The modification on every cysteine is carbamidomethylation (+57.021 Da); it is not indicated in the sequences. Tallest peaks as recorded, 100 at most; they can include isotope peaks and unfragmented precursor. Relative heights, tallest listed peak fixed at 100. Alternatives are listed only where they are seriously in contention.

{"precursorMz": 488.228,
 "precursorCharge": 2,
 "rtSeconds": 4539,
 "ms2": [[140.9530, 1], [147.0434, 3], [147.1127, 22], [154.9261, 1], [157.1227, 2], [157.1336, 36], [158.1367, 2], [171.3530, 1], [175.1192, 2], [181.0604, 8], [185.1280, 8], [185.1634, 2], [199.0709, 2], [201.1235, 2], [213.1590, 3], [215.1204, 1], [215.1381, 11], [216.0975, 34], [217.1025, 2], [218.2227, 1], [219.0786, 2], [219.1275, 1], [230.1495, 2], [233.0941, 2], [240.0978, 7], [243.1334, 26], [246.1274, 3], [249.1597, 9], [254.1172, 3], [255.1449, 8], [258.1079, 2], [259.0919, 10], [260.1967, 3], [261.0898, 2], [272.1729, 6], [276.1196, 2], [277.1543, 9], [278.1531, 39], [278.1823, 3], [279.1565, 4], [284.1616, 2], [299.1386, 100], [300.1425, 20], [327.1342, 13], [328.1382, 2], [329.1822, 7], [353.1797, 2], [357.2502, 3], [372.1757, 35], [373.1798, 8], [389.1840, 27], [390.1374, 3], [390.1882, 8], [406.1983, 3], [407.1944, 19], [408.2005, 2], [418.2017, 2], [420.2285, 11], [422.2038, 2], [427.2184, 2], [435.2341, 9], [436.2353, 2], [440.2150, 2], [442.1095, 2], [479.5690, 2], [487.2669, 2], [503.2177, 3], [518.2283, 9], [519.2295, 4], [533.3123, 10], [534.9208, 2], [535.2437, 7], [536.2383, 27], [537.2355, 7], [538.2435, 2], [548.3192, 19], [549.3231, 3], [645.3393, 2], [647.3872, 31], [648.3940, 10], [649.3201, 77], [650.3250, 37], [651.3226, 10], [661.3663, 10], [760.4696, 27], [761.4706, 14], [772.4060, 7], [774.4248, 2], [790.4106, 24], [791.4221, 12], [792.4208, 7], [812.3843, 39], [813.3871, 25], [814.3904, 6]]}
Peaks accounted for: 147.1127 is y_1 | 278.1531 is y_2 | 407.1944 is y_3 | 536.2383 is y_4 | 649.3201 is y_5 | 812.3843 is y_6 | 327.1342 is b_2 | 440.2150 is b_3 | 389.1840 is y_3-H2O | 518.2283 is y_4-H2O | 422.2038 is b_3-H2O | 299.1386 is a_2 | 215.1381 is LE-CO internal | 233.0941 is EM-CO internal | 243.1334 is LE internal | 249.1597 is YL-CO internal | 259.0919 is EE internal | 261.0898 is EM internal | 277.1543 is YL internal | 372.1757 is LEE internal | 406.1983 is YLE internal | 503.2177 is LEEM internal | 279.1565 is y_2 iso1 | 300.1425 is a_2 iso1 | 328.1382 is b_2 iso1 | 373.1798 is LEE internal iso1 | 390.1882 is y_3-H2O iso1 | 408.2005 is y_3 iso1 | 519.2295 is y_4-H2O iso1 | 650.3250 is y_5 iso1 | 651.3226 is y_5 iso2 | 813.3871 is y_6 iso1 | 814.3904 is y_6 iso2
Leading candidate: YYLEEMK (99%)
Calculated mass: 974.4419 Da; Bond coverage: 6 of 6; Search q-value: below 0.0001; Source protein: Uncharacterized protein (B9G79_08125, A0A1Z3N7T7); Position in protein: 261-267; Protein's organism: Bdellovibrio bacteriovorus; Residues whose order the peaks leave open: none
Probably mixed in: SQIVIYPR, 2+, precursor 488.28. Ions: 175.1192 is y_1 | 216.0975 is b_2 | 272.1729 is y_2 | 329.1822 is b_3 | 435.2341 is y_3 | 548.3192 is y_4 | 647.3872 is y_5 | 760.4696 is y_6

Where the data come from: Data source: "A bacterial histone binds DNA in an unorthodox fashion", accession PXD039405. Experimental condition: organism: Bdellovibrio bacteriovorus; material: cells; extract: whole cell extract; method: Q Exactive, HCD, 120 min gradient. Proteolytic enzyme: trypsin. Note that fragmentation was by HCD.